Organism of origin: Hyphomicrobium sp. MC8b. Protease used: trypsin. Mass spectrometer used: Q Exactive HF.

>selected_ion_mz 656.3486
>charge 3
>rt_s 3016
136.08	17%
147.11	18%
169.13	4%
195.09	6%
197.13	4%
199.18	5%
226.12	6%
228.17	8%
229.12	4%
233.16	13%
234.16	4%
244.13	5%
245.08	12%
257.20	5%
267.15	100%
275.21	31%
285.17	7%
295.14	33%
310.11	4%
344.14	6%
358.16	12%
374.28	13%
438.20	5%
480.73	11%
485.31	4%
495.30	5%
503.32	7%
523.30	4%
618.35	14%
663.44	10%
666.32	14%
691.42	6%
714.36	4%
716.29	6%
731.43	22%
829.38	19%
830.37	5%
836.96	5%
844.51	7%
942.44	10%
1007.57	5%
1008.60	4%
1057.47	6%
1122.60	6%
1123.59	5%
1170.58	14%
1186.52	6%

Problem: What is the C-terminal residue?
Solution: Lysine, i.e. K.

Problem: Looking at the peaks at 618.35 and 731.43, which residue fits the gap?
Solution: Spacing 113.08 -> leucine or isoleucine (L/I), residue mass 113.08.

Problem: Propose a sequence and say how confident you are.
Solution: FFIDKGHDYIIDEVKK
Certainty: 0.99

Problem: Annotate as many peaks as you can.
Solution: 147.11 -> y1, 275.21 -> y2, 374.28 -> y3, 503.32 -> y4, 618.35 -> y5, 731.43 -> y6, 844.51 -> y7, 1007.57 -> y8, 1122.60 -> y9, 836.96 -> y14++, 295.14 -> b2, 480.73 -> b8++, 257.20 -> y2-H2O, 485.31 -> y4-H2O, 942.44 -> b8-H2O, 267.15 -> a2, 195.09 -> internal-GH, 228.17 -> internal-VK, 229.12 -> internal-ID, 244.13 -> internal-DK, 245.08 -> internal-DE, 310.11 -> internal-GHD, 344.14 -> internal-DEV, 358.16 -> internal-IDE, 136.08 -> immonium Y

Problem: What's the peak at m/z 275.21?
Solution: Assignment for m/z 275.21: y2, i.e. the last 2 residues (KK), charge 1+.

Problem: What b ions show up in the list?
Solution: b2 and b8.